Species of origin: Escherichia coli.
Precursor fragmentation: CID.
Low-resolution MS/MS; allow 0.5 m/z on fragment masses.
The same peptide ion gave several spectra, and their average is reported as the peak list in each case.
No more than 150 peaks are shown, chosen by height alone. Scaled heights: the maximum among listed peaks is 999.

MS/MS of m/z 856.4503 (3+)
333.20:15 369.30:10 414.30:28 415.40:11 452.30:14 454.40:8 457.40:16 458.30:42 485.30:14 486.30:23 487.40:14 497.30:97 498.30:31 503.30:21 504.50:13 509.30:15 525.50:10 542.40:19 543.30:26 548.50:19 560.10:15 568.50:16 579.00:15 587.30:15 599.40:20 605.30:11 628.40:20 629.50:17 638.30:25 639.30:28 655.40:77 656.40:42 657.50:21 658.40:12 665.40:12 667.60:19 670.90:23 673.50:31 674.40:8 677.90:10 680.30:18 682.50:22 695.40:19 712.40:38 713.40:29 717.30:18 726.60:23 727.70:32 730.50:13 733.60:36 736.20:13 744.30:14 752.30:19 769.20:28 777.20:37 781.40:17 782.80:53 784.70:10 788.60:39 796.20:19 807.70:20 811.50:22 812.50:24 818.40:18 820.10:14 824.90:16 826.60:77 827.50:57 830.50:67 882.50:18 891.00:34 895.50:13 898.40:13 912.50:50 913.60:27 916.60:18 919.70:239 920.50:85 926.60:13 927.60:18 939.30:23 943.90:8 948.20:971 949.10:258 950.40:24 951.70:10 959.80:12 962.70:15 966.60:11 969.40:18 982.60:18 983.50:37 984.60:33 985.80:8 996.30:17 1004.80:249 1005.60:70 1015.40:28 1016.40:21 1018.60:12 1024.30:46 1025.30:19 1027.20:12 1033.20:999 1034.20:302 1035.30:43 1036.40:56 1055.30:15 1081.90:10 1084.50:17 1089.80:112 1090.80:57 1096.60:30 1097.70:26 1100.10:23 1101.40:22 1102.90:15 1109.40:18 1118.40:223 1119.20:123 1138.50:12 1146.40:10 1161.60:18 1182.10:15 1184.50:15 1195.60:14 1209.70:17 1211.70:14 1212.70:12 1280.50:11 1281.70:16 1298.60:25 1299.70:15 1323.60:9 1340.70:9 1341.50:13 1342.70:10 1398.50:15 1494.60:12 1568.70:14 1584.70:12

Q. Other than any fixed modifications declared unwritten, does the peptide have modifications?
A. No, nothing to report.

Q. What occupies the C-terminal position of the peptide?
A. It is lysine (K).

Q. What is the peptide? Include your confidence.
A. FGQGLGLGGEWGGAALLATENAPPRK
Estimated confidence: 99%

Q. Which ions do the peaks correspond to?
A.
  486.30 b5-NH3+
  497.30 y4+
  498.30 y4+ M+1
  503.30 b5+
  543.30 b6-NH3+
  655.40 b7-H2O+
  670.90 b15-H2O++
  673.50 b7+
  674.40 b7+ M+1
  682.50 y6+
  712.40 b8-H2O+
  733.60 y15++
  811.50 y7+
  826.60 y16++
  891.00 y17++
  912.50 y8+
  913.60 y8+ M+1
  919.70 y18++
  948.20 y19++
  983.50 y9+
  1004.80 y20++
  1033.20 y21++
  1089.80 y22++
  1096.60 y10+
  1097.70 y10+ M+1
  1118.40 y23++

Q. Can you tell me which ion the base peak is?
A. The peak at m/z 1033.20 belongs to y21++, i.e. the last 21 residues (GLGGEWGGAALLATENAPPRK), charge 2+.

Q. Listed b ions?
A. b5 and b7.